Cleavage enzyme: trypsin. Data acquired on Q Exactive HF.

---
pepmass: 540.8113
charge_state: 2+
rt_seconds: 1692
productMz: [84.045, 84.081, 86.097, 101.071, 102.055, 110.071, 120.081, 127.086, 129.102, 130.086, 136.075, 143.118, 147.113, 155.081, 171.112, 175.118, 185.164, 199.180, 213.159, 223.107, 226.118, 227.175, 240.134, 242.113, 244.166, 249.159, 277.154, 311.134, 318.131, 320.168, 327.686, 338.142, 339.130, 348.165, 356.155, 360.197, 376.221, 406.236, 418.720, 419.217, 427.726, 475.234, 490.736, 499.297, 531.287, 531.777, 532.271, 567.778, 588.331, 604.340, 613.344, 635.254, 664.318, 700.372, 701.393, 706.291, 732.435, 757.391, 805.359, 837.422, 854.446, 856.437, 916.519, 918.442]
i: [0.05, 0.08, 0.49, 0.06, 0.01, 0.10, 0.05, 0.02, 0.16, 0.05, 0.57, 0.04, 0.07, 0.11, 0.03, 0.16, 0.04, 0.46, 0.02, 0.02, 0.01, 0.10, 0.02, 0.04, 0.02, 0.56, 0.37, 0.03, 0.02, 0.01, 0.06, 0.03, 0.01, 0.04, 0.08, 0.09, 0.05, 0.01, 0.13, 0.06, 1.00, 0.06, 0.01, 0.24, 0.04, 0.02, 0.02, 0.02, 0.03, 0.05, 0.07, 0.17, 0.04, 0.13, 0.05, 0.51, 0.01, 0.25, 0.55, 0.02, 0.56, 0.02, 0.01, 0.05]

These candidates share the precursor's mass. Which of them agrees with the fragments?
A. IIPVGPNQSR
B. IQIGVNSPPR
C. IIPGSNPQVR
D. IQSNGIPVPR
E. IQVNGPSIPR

C. Matching the b and y ions to the spectrum gives 5 for A, 1 for B, 8 for C, 1 for D and 1 for E.

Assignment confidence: 99%
Peak identities: imm(Q-17) (84.045), imm(L/I) (86.097), imm(Q) (101.071), internal-PG-28 (127.086), internal-PG (155.081), y1 (175.118), a2 (199.180), internal-PQ (226.118), b2 (227.175), internal-PGS (242.113), internal-PGSN (356.155), y8-18^2 (418.720), y8-17^2 (419.217), y8^2 (427.726), y4 (499.297), y5 (613.344), y6 (700.372), y7 (757.391), y8-17 (837.422), y8 (854.446)
Likely interfering peptide: YLVAC(cam)DANR (2+, m/z 541.26): b2 (277.154), y3 (360.197), b3 (376.221), y5 (635.254), y6 (706.291), y7 (805.359), y8 (918.442)